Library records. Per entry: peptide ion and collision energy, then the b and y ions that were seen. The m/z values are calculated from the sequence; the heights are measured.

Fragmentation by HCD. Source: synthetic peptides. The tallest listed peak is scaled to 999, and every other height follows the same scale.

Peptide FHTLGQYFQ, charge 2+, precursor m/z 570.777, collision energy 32
147.08, 999 [y1];
285.13, 190 [b2];
294.14, 270 [y2];
386.18, 90 [b3];
556.29, 60 [b5];
684.35, 360 [b6];
847.41, 300 [b7];
994.48, 80 [b8]

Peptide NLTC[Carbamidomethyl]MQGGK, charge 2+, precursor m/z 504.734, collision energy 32
147.11, 110 [y1];
204.13, 30 [y2];
228.13, 220 [b2];
261.16, 170 [y3];
329.18, 40 [b3];
340.65, 40 [y6^2];
389.21, 120 [y4];
391.17, 50 [y7^2];
447.71, 20 [y8^2];
520.25, 210 [y5];
680.29, 350 [y6];
781.33, 999 [y7];
894.42, 40 [y8]

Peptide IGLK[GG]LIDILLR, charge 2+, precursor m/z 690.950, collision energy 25
171.11, 30 [b2];
175.12, 180 [y1];
284.20, 80 [b3];
288.20, 170 [y2];
401.29, 230 [y3];
514.37, 280 [y4];
526.33, 679 [b4];
549.36, 609 [y8^2];
605.90, 689 [y9^2];
629.40, 559 [y5];
634.41, 769 [y10^2];
639.42, 490 [b5];
742.48, 749 [y6];
752.50, 390 [b6];
855.57, 999 [y7];
867.53, 220 [b7];
980.61, 200 [b8];
1093.70, 150 [b9];
1097.70, 220 [y8];
1206.78, 160 [b10];
1267.81, 60 [y10]

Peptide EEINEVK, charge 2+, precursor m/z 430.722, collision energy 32
147.11, 410 [y1];
246.18, 490 [y2];
259.09, 140 [b2];
301.68, 100 [y5^2];
375.22, 110 [y3];
489.27, 999 [y4];
602.35, 589 [y5];
731.39, 60 [y6]

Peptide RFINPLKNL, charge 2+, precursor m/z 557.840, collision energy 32
132.10, 30 [y1];
246.14, 140 [y2];
266.16, 40 [b4^2];
314.68, 60 [b5^2];
374.24, 140 [y3];
417.26, 70 [b3];
435.27, 60 [b7^2];
492.29, 290 [b8^2];
531.30, 999 [b4];
584.38, 50 [y5];
628.36, 30 [b5];
741.44, 809 [b6];
869.54, 410 [b7]

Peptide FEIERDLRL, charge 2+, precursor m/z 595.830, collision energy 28
277.12, 100 [b2];
288.20, 170 [y2];
336.71, 70 [y5^2];
390.20, 10 [b3];
401.29, 949 [y3];
457.77, 170 [y7^2];
516.31, 20 [y4];
530.28, 100 [b8^2];
675.35, 20 [b5];
790.37, 999 [b6];
903.46, 20 [b7]

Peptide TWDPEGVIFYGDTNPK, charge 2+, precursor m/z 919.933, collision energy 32
147.11, 60 [y1];
244.17, 330 [y2];
288.13, 500 [b2];
358.21, 150 [y3];
403.16, 420 [b3];
459.26, 410 [y4];
471.22, 30 [y8^2];
574.28, 90 [y5];
629.26, 20 [b5];
631.30, 509 [y6];
686.28, 40 [b6];
718.86, 240 [y13^2];
776.37, 30 [y14^2];
785.35, 140 [b7];
794.37, 529 [y7];
898.43, 50 [b8];
941.44, 959 [y8];
1054.52, 999 [y9];
1153.59, 150 [y10];
1210.61, 440 [y11];
1339.65, 160 [y12];
1436.71, 809 [y13];
1551.73, 260 [y14]